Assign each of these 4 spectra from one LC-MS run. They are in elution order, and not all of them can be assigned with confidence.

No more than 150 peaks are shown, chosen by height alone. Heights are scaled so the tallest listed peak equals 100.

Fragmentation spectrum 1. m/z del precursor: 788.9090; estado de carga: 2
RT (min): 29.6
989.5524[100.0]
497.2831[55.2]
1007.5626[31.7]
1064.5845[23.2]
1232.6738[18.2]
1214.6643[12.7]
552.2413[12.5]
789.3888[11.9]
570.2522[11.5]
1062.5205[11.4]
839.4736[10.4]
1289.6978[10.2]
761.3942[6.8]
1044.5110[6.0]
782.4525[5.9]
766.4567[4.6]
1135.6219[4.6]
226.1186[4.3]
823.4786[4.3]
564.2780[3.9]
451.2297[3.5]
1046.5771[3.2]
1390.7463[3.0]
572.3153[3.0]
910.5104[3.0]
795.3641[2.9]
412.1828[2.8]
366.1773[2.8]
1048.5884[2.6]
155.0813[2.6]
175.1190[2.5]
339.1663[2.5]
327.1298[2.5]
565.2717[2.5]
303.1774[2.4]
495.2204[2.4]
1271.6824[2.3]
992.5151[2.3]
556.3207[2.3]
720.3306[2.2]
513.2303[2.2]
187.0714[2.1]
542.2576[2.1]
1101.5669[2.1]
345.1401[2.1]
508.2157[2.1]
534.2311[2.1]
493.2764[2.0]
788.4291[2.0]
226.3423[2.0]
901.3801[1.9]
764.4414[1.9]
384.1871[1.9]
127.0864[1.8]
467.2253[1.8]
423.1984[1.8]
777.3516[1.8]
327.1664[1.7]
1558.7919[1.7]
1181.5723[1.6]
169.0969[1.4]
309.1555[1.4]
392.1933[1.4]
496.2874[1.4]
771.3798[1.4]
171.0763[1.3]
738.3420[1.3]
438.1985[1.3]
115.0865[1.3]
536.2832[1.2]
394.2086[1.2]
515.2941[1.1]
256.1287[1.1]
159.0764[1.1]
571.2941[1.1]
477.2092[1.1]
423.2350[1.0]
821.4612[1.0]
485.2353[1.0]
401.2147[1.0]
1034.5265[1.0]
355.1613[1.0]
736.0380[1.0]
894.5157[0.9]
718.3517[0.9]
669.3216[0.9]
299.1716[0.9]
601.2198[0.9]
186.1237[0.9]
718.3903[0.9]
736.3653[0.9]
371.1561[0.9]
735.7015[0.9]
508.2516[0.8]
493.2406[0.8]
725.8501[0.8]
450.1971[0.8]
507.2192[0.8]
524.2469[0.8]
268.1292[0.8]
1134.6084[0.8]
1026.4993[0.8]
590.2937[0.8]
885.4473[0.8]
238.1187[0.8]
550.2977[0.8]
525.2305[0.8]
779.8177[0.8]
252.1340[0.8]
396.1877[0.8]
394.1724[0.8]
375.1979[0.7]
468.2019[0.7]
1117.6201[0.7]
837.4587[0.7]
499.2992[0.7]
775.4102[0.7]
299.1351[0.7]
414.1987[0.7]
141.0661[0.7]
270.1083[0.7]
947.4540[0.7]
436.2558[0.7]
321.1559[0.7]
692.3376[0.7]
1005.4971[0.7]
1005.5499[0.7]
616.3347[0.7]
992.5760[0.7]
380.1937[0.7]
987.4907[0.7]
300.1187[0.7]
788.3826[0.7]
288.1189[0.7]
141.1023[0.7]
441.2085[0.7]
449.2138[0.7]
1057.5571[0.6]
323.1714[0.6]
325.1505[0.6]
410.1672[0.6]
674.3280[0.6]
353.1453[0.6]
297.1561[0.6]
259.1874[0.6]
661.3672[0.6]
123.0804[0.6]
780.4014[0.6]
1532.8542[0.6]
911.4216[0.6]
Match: GETGPAGPAGPIGP[Oxidation]VGAR 75%; or none of these 25%
Explained peaks: 1007.5626 (y11), 1064.5845 (y12), 1232.6738 (y14), 552.2413 (b7-18), 570.2522 (b7), 1062.5205 (b13), 839.4736 (y9), 1289.6978 (y15), 1044.5110 (b13-18), 782.4525 (y8), 1135.6219 (y13), 226.1186 (internal GPA), 451.2297 (internal PAGPAG), 1390.7463 (y16), 572.3153 (y6), 910.5104 (y10), 795.3641 (b10), 155.0813 (internal GP), 175.1190 (y1), 327.1298 (b4-18), 303.1774 (y3), 495.2204 (b6-18), 720.3306 (b9-18), 513.2303 (b6), 187.0714 (b2), 542.2576 (a7), 345.1401 (b4), 493.2764 (internal PAGPIG), 127.0864 (internal GP-28), 777.3516 (b10-18), 327.1664 (internal TGPA), 169.0969 (internal PA), 171.0763 (internal GP[Oxidation]), 738.3420 (b9), 394.2086 (internal PAGPA), 515.2941 (y5), 256.1287 (internal TGP), 159.0764 (a2), 485.2353 (a6), 1034.5265 (a13), 238.1187 (internal TGP-18), 270.1083 (b3-18), 436.2558 (internal PAGPI), 1005.4971 (b12), 987.4907 (b12-18), 288.1189 (b3), 141.1023 (internal PA-28), 323.1714 (internal PAGP), 297.1561 (internal AGPA), 780.4014 (precursor-17(2+))

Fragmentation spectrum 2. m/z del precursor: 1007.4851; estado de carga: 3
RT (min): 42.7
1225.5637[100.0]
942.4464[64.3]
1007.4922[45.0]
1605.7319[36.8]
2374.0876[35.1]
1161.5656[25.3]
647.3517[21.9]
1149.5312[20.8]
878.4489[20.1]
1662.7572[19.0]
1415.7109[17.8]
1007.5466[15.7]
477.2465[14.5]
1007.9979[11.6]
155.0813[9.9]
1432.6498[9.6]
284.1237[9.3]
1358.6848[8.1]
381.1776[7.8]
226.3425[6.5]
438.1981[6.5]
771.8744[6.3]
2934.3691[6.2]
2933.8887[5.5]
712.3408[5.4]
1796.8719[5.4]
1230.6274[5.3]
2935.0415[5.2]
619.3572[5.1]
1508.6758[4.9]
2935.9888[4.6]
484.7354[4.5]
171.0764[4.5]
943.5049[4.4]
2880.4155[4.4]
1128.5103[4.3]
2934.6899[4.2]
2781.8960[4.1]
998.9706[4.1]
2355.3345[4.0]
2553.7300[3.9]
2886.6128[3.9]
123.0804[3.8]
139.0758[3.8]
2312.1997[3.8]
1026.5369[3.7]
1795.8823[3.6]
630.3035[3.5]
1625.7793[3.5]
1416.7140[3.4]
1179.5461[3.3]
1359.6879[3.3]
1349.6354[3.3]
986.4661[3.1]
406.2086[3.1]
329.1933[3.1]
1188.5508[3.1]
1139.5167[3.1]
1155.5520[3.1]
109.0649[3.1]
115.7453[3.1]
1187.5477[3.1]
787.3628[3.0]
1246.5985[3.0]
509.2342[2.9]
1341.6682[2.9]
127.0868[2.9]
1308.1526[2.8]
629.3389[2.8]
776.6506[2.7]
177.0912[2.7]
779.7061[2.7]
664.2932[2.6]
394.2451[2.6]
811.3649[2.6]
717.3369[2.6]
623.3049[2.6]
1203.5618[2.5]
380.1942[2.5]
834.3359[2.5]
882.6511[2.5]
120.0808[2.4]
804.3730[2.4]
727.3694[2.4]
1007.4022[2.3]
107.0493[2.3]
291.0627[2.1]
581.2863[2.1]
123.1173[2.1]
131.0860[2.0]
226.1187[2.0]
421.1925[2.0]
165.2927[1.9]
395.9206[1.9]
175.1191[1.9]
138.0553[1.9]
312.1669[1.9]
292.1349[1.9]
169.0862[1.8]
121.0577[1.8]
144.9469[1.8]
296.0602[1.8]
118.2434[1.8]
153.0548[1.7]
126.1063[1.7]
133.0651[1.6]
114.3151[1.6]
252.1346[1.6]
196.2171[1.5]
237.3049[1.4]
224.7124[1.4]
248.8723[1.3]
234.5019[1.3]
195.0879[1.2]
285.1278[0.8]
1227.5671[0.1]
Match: GLPGPPGAPGPQGFQGPPGEPGEPGASGPM[Oxidation]GPR 30%; or GLPGPPGAPGPQGFQGPPGEPGEPGASGP[Oxidation]MGPR 10%; or none of these 60%
Positional isomers that this scan does not fully resolve.
Explained peaks for the leading candidate: 1225.5637 (y13), 942.4464 (y10), 1007.4922 (y11-64), 1605.7319 (y17), 2374.0876 (y25), 1161.5656 (y13-64), 647.3517 (b8), 878.4489 (y10-64), 1662.7572 (y18), 1415.7109 (b16), 477.2465 (internal PGPPGA), 155.0813 (internal PG), 284.1237 (internal PGE), 1358.6848 (b15), 381.1776 (internal PPGE), 438.1981 (internal PGEPG), 1796.8719 (b20 isotope), 1230.6274 (b14), 619.3572 (a8), 1508.6758 (y16), 1128.5103 (y12), 1026.5369 (b12), 1795.8823 (b20), 630.3035 (y6), 1416.7140 (b16 isotope), 1359.6879 (b15 isotope), 406.2086 (internal PGPPG), 329.1933 (y3), 1155.5520 (y25-64(2+)), 1187.5477 (y25(2+)), 509.2342 (internal PGEPGA), 1341.6682 (b15-17), 127.0868 (internal PG-28), 629.3389 (b8-18), 717.3369 (y7), 380.1942 (internal PGPQ), 120.0808 (imm(F)), 226.1187 (internal PQ), 175.1191 (y1), 312.1669 (y3-17), 252.1346 (internal PGP), 285.1278 (internal PGE isotope)

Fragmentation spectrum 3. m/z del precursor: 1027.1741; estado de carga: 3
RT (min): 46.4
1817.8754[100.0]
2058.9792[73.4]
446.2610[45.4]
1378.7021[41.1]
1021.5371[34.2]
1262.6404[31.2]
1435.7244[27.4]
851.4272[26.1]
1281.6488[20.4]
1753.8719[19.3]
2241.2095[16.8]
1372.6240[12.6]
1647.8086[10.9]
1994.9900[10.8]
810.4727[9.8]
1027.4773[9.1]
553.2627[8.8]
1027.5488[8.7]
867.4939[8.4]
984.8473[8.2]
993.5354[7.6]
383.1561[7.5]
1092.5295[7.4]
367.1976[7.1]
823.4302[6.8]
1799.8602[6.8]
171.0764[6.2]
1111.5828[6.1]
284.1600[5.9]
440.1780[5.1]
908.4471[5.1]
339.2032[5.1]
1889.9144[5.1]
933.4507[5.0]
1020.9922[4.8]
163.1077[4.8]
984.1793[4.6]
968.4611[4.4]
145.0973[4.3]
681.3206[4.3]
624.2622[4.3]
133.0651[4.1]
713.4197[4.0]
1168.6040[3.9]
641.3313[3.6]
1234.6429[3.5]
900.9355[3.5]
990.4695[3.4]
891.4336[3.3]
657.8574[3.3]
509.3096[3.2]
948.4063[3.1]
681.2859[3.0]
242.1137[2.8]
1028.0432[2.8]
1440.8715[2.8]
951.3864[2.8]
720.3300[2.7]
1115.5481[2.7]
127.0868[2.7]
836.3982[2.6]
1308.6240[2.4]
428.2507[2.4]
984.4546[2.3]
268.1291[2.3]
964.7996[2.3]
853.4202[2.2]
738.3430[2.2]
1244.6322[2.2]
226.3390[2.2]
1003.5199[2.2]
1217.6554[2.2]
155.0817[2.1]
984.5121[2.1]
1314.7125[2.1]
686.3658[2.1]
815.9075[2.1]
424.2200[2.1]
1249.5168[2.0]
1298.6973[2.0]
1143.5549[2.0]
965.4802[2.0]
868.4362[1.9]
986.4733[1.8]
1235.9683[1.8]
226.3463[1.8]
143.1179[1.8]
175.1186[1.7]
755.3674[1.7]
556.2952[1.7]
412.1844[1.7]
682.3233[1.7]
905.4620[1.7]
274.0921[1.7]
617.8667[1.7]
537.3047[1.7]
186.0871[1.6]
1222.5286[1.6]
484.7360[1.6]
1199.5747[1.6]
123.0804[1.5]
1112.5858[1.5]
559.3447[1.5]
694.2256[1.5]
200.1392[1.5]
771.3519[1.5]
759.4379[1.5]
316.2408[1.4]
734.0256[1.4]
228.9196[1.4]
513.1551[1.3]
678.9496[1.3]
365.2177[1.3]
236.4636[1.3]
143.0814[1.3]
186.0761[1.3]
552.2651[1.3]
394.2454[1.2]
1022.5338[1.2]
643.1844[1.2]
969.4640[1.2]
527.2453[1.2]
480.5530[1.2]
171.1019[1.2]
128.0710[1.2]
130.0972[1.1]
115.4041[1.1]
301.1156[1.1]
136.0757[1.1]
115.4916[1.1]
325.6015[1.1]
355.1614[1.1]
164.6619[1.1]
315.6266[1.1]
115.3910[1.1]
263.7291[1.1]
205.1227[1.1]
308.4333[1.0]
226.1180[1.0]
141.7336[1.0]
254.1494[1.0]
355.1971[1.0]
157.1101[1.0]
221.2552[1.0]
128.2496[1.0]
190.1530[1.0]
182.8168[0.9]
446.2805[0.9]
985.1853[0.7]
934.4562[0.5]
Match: GIP[Oxidation]GPVGEQGLPGSP[Oxidation]GPDGPP[Oxidation]GPM[Oxidation]GPP[Oxidation]GLP[Oxidation]GLK 30%; or GIP[Oxidation]GPVGEQGLPGSP[Oxidation]GPDGPP[Oxidation]GP[Oxidation]MGPP[Oxidation]GLP[Oxidation]GLK 5%; or none of these 65%
Positional isomers that this scan does not fully resolve.
Explained peaks for the leading candidate: 1817.8754 (y19), 2058.9792 (y22), 1378.7021 (y14), 1021.5371 (b11), 1262.6404 (b14), 1435.7244 (y15), 851.4272 (b9), 1281.6488 (y13), 1753.8719 (y19-64), 1647.8086 (y17), 1994.9900 (y22-64), 810.4727 (y8), 553.2627 (internal P[Oxidation]GPVGE), 867.4939 (y9), 993.5354 (a11), 383.1561 (internal P[Oxidation]GPD), 367.1976 (internal P[Oxidation]GPV), 823.4302 (a9), 1799.8602 (y19-18), 171.0764 (internal P[Oxidation]G), 1111.5828 (y11), 284.1600 (b3), 440.1780 (internal P[Oxidation]GPDG), 908.4471 (b10), 1020.9922 (y22-18(2+)), 713.4197 (y7), 1168.6040 (y12), 641.3313 (y13(2+)), 1234.6429 (a14), 900.9355 (y19-17(2+)), 509.3096 (a6), 242.1137 (internal PGS), 127.0868 (internal GP-28), 268.1291 (internal P[Oxidation]GP), 1244.6322 (b14-18), 1003.5199 (b11-18), 1217.6554 (y13-64), 155.0817 (internal GP), 1314.7125 (y14-64), 424.2200 (internal P[Oxidation]GPVG), 143.1179 (a2), 556.2952 (y11(2+)), 412.1844 (internal PGSP[Oxidation]G), 537.3047 (b6), 186.0871 (internal QG), 1112.5858 (y11 isotope), 143.0814 (internal P[Oxidation]G-28), 1022.5338 (b11 isotope), 355.1614 (internal PGSP[Oxidation]), 254.1494 (internal GPV), 355.1971 (internal LPGS)

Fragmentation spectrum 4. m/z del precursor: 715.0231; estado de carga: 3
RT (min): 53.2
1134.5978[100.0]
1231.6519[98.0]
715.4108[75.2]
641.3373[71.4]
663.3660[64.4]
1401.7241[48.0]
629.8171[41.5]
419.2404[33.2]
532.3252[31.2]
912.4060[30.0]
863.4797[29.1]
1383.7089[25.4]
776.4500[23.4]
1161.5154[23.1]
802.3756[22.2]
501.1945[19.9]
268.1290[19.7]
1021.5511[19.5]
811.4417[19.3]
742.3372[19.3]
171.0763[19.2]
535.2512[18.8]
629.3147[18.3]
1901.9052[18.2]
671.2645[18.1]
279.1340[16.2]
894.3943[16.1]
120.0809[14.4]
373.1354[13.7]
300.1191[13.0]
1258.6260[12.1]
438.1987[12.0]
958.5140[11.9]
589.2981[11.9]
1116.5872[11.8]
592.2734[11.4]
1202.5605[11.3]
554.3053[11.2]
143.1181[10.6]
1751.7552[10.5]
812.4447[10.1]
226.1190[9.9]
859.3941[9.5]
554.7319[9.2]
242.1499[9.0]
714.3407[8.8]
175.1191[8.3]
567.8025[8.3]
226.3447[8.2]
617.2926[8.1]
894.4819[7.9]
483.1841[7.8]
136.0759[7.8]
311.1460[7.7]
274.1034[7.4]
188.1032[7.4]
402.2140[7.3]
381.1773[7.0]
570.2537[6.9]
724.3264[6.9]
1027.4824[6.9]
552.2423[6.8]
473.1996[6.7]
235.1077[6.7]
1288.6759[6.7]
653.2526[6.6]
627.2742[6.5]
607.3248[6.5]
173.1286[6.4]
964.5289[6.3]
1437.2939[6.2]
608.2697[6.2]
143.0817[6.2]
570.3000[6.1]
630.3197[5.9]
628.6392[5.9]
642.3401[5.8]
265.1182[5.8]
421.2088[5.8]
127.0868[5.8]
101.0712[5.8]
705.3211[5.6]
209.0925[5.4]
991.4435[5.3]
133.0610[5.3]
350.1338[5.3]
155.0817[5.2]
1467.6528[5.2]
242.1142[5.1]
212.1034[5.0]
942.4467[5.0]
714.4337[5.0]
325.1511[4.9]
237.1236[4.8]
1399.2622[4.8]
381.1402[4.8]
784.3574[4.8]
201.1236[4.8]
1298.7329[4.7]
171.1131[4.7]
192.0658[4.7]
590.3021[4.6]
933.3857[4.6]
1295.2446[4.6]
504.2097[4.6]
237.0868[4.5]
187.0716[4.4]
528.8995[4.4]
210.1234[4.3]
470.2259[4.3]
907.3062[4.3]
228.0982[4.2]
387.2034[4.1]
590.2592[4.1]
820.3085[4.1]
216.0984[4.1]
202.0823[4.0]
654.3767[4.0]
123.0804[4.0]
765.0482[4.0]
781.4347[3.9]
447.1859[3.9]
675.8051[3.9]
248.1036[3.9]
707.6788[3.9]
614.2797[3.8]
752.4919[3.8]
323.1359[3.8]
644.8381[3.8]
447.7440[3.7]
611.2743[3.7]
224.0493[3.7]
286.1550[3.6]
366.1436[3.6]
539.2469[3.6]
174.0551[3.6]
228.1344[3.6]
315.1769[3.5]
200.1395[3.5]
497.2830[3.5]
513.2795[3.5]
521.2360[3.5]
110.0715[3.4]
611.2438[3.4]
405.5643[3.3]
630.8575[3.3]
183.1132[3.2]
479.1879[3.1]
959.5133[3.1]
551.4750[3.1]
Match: AGLP[Oxidation]GSDGAP[Oxidation]GPP[Oxidation]GTSLMLPFR 65%; or none of these 35%
Explained peaks: 1134.5978 (y10), 1231.6519 (y11), 663.3660 (y5), 1401.7241 (y13), 419.2404 (y3), 532.3252 (y4), 912.4060 (b11), 863.4797 (y7), 1383.7089 (y13-18), 776.4500 (y6), 1161.5154 (b14-18), 501.1945 (internal P[Oxidation]GSDGA), 268.1290 (internal P[Oxidation]GP), 1021.5511 (y9), 742.3372 (b9), 171.0763 (internal P[Oxidation]G), 1901.9052 (y19), 894.3943 (b11-18), 120.0809 (imm(F)), 373.1354 (internal P[Oxidation]GSD), 438.1987 (internal P[Oxidation]GPP[Oxidation]G), 1116.5872 (y10-18), 143.1181 (internal GL-28), 242.1499 (b3), 714.3407 (a9), 175.1191 (y1), 567.8025 (y10(2+)), 402.2140 (y3-17), 381.1773 (internal P[Oxidation]GPP[Oxidation]), 724.3264 (b9-18), 1288.6759 (y12), 607.3248 (y11-18(2+)), 173.1286 (internal SL-28), 964.5289 (y8), 143.0817 (internal P[Oxidation]G-28), 127.0868 (internal GP-28), 101.0712 (a2), 991.4435 (b12-18), 155.0817 (internal GP), 242.1142 (internal GAP[Oxidation]), 942.4467 (y19-18(2+)), 325.1511 (internal GPP[Oxidation]G), 201.1236 (internal SL), 171.1131 (internal GL), 210.1234 (y3(2+)), 614.2797 (b7), 644.8381 (y12(2+)), 539.2469 (internal P[Oxidation]GPP[Oxidation]GT), 183.1132 (internal SL-18)

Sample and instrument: The sample: material: bone; setting: modern reference specimen. The protease used was trypsin. Data were collected on Orbitrap Exploris 480.